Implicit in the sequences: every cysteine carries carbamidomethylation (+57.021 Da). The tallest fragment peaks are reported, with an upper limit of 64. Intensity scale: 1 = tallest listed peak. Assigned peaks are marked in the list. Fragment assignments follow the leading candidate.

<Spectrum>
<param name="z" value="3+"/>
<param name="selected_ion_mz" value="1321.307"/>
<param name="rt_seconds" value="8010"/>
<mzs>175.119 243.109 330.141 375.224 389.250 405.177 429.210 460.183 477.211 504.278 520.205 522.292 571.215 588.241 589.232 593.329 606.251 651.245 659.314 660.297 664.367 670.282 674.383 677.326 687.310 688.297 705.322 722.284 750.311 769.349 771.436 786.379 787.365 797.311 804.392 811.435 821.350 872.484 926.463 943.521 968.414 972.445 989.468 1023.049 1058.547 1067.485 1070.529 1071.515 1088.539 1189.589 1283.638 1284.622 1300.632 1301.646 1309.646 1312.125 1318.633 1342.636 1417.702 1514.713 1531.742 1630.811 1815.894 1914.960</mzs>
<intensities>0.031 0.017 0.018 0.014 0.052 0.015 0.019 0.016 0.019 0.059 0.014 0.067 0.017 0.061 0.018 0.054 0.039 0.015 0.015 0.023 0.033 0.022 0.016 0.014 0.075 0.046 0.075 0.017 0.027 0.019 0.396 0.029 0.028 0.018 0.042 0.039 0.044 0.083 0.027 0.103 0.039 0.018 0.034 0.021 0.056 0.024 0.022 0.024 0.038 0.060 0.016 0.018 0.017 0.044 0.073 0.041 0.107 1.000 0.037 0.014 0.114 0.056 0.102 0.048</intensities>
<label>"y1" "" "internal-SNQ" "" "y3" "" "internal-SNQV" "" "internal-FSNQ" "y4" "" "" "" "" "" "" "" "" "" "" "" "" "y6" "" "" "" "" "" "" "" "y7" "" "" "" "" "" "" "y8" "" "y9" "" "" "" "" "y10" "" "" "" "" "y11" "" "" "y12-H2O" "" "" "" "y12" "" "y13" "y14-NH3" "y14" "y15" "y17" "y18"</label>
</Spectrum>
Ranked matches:
#1 [Acetyl]-M[Oxidation]KKNHEEEMKEFSNQVVGQVNVEMDATPGIDLTR - tentative, 55%
#2 [Acetyl]-MKKNHEEEM[Oxidation]KEFSNQVVGQVNVEMDATPGIDLTR - speculative, 30%
Protein: Keratin, type I cytoskeletal 13 (KRT13, P13646) | Protein's organism: Homo sapiens | Observed mass: 3960.899 Da

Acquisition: Species of origin: Homo sapiens. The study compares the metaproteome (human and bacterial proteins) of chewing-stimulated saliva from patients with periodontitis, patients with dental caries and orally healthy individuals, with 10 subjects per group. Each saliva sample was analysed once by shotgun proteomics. The sample: material: stimulated saliva; extract: LysC and trypsin digest; method: nano-LC C18 reversed phase, Q Exactive HF, top12 DDA HCD. Fragmentation was carried out by HCD.